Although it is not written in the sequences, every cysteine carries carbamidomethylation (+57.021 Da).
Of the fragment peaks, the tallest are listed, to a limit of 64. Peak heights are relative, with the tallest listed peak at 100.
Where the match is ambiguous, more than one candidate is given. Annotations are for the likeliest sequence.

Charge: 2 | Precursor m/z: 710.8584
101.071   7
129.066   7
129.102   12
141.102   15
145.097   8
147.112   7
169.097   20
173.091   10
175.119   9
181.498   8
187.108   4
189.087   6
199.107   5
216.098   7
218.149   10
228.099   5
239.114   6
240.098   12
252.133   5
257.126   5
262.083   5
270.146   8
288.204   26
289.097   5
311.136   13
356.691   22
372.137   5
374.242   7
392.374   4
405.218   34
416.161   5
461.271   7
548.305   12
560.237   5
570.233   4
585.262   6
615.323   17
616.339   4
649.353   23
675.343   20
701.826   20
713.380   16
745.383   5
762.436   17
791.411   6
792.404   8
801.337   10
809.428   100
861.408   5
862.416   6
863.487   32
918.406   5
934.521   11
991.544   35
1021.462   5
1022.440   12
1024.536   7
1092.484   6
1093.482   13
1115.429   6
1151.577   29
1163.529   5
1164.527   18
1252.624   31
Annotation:
* 147.11 = y_1 +K
* 218.15 = y_2 +A
* 374.24 = y_4 +GV
* 461.27 = y_5 +S
* 548.31 = y_6 +S
* 649.35 = y_7 +T
* 762.44 = y_8 +I
* 863.49 = y_9 +T
* 934.52 = y_10 +A
* 991.54 = y_11 +G
* 1151.58 = y_12 +C
* 1252.62 = y_13 +T
* 675.34 = y_14²⁺ +P
* 169.10 = b_2 +AP
* 270.15 = b_3 +T
* 129.10 = y_1-H2O
* 252.13 = b_3-H2O
* 141.10 = a_2
* 289.10 = internal CGA
* 416.16 = internal PTCG
Rank 1: APTCGATITSSGVAK
Match probability: 99%
Close rivals: none close
Modifications: only the fixed ones; Chemical formula: C58H101N17O22S; Calculated monoisotopic mass: 1419.7028 Da; Precursor mass error: -0.4 ppm; Intensity explained: 39%; Cleavages seen: 13 of 14; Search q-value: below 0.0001; From protein: Microtubule-binding protein (TGME49_249990, A0A125YQ73); Protein positions: 734-748; Taxon: Toxoplasma gondii

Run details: The origin of the sample is Toxoplasma gondii ME49. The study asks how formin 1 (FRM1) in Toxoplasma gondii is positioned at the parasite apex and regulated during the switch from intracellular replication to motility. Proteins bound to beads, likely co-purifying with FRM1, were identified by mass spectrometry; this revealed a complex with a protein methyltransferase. Enzyme used for proteolysis: trypsin. Acquisition was done on Orbitrap Eclipse.